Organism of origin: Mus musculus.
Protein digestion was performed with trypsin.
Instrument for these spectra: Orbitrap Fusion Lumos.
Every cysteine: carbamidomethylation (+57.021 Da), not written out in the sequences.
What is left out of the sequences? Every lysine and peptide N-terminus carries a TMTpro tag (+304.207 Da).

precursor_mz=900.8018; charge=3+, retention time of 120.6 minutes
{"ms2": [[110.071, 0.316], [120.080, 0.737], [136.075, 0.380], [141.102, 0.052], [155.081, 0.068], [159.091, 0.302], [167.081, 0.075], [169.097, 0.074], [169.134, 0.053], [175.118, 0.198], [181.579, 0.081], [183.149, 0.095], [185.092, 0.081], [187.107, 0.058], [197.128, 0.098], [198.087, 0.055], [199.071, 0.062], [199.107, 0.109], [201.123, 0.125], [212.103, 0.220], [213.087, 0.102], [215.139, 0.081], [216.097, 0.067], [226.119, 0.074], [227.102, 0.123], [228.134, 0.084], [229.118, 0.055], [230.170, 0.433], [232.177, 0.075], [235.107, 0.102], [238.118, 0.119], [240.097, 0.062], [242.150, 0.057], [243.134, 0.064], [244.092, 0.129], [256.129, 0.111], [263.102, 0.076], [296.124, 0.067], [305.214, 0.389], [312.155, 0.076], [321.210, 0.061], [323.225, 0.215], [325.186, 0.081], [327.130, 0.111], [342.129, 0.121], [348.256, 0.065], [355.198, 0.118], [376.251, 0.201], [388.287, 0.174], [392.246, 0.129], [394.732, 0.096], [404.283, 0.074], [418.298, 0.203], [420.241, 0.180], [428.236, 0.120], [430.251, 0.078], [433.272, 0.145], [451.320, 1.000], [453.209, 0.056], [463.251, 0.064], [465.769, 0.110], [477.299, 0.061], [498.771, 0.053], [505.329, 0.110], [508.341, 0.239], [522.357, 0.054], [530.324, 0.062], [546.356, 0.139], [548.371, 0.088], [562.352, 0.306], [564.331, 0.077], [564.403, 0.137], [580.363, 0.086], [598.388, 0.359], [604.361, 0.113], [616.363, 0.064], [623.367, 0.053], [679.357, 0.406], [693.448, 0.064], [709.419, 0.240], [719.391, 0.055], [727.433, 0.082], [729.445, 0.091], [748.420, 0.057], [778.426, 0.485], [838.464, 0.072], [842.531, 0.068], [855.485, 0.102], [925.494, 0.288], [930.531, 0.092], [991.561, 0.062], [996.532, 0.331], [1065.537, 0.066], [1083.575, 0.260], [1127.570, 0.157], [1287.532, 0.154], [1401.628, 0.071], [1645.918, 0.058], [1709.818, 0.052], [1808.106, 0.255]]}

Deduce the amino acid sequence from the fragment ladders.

The neutral mass of the precursor (m/z 900.8018, 3+) is 2699.384 Da.

Start at 19.018 (water plus a proton) and follow the y series from the C-terminus:
y1 451.320: +432.302 = K(+304.21)
y2 598.388: +147.068 = F
y3 727.433: +129.045 = E
y4 855.485: +128.052 = Q
Last y ion to whole peptide (MH+): 1844.91 = a stretch that the mass alone does not identify

b series from the N-terminal end, starting value H+ (1.007):
b1 376.251: +375.244 = A with the terminal +304.21
b2 477.299: +101.048 = T
b3 564.331: +87.032 = S
b4 679.357: +115.026 = tentatively D
b5 778.426: +99.069 = V
b6 925.494: +147.068 = F
b7 996.532: +71.038 = A
b8 1127.570: +131.038 = M

Joining the ladders at b 1127.570 and y 855.485: 718.34 = a stretch that the mass alone does not identify

The steps fix ATS<gap 115.026>VFAM<gap 718.34>QEFK, where a mass stands for residues that they leave open.

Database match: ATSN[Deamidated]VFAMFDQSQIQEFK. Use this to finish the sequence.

Gap 115.026 -> N[Deamidated] (115.027)
Gap 718.34 -> FDQSQI (718.329)
Its calculated mass is 2699.376 Da, and the precursor gives 2699.384.

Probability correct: 0.99
Fragment ions: {"y1": 451.320, "y2": 598.388, "y3": 727.433, "y4": 855.485, "b1": 376.251, "b2": 477.299, "b3": 564.331, "b4": 679.357, "b5": 778.426, "b6": 925.494, "b7": 996.532, "b8": 1127.570, "y3-H2O": 709.419, "y4-NH3": 838.464, "a1": 348.256, "imm. F": 120.080, "tag ion": 305.214}